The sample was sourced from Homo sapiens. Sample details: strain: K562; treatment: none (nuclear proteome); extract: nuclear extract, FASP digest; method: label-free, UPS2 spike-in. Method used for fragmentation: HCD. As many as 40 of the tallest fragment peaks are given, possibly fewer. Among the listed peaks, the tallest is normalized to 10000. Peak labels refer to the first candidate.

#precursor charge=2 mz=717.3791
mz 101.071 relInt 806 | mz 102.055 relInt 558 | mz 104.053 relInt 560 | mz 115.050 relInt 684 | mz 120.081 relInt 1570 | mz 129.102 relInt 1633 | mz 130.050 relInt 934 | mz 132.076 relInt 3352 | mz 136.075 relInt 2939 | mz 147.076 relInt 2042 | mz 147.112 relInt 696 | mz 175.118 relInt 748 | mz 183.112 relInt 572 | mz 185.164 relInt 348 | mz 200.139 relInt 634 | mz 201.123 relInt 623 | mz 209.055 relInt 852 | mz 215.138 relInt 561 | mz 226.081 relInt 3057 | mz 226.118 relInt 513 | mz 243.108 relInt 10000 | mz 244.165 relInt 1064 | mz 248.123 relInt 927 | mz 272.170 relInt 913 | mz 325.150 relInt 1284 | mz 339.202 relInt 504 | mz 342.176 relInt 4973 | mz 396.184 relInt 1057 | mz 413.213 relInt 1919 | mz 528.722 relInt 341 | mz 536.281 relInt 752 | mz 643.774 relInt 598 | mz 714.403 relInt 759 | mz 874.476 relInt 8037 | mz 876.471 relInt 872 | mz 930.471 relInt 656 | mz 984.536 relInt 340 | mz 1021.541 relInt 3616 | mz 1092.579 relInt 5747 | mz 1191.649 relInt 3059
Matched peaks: 243.108 (b2), 874.476 (y7), 1092.579 (y9), 342.176 (b3), 1021.541 (y8), 1191.649 (y10), 226.081 (b2-NH3), 136.075 (immonium Y), 413.213 (b4), 120.081 (immonium F), 325.150 (b3-NH3), 396.184 (b4-NH3), 272.170 (y2), 101.071 (immonium Q), 536.281 (y4), 175.118 (y1), 339.202 (internal PLQ)
Proposed sequence: NQVAFPLQYTPR
Estimated confidence: 99%
Mods: none; Chemical formula: C66H100N18O18; Theoretical neutral mass: 1432.7463 Da; Backbone bonds with an ion: 7 of 11; Protein match: Splicing factor 3B subunit 3 (SF3B3, Q15393); Organism: Homo sapiens; Observed mass: 1432.744 Da; Residues the ladder does not order: N1-Q2, P6-Q8, Y9-T10